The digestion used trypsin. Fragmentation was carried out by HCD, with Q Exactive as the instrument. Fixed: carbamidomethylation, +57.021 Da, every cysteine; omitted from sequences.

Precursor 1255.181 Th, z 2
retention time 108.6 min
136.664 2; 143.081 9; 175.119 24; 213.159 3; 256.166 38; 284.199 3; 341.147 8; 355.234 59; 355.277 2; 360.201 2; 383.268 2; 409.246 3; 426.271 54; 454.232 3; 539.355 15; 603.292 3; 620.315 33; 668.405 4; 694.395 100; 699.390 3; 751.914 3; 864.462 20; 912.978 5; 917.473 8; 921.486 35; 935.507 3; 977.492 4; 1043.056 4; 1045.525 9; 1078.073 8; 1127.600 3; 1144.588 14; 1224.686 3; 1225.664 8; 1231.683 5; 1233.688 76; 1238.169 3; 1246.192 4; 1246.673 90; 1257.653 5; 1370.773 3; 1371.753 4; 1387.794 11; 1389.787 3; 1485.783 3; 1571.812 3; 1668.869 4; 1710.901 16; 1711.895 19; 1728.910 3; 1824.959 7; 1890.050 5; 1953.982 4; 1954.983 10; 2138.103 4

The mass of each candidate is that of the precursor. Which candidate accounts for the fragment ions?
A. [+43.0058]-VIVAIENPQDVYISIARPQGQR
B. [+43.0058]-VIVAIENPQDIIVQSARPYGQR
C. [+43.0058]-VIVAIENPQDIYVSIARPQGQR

Best fit: B
Count of matched b and y ions: 15 for A, 17 for B and 15 for C.

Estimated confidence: strong, 90%
Peak assignments: 175.119 y(1)+; 360.201 y(3)+; 620.315 y(5)+; 1387.794 y(12)+; 694.395 y(12)++; 751.914 y(13)++; 864.462 y(15)++; 921.486 y(16)++; 1078.073 y(19)++; 1127.600 y(20)++; 143.081 b(1)+; 256.166 b(2)+; 355.234 b(3)+; 426.271 b(4)+; 539.355 b(5)+; 668.405 b(6)+; 1890.050 b(17)+; 603.292 y(5)-NH3+; 1045.525 y(9)-NH3+; 1144.588 y(10)-NH3+; 1485.783 y(13)-NH3+; 1710.901 y(15)-NH3+; 912.978 y(16)-NH3++; 1953.982 y(17)-NH3+; 977.492 y(17)-NH3++; 2138.103 y(19)-NH3+; 1246.673 parent-NH3++; 213.159 IV internal; 284.199 IVA internal; 341.147 ENP internal; 454.232 IENP internal; 1711.895 y(15)-NH3+ M+1; 1954.983 y(17)-NH3+ M+1